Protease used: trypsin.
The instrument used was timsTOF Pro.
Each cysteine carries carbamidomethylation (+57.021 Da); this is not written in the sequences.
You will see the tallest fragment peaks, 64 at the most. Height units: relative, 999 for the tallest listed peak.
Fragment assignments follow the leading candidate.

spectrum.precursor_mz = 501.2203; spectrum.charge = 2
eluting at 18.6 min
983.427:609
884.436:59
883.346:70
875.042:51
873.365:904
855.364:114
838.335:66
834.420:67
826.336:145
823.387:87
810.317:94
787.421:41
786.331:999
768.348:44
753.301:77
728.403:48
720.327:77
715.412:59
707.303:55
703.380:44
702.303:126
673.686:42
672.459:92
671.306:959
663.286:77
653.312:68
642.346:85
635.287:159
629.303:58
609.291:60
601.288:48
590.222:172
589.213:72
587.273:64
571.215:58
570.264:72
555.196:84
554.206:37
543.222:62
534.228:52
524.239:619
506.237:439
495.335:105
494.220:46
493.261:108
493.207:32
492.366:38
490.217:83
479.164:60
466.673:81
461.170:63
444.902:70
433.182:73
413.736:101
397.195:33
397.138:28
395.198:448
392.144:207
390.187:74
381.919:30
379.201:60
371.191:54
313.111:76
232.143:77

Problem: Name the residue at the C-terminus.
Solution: R (arginine).

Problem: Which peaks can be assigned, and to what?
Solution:
mz,ion
395.20,y3
524.24,y4
671.31,y5
786.33,y6
873.37,y7
313.11,b3-H2O
589.21,b5-H2O

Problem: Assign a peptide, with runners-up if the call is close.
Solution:
  QSDFEYGR | 0.99

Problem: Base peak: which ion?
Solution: It is y6 at m/z 786.331: the last 6 residues (DFEYGR), charge 1+.

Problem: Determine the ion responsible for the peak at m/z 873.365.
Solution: The signal at m/z 873.365 corresponds to y7, namely the last 7 residues (SDFEYGR), charge 1+.

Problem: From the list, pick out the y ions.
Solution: y3, y4, y5, y6 and y7.

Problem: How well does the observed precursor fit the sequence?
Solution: Against the calculated m/z of 501.2198, the error is +1.0 ppm.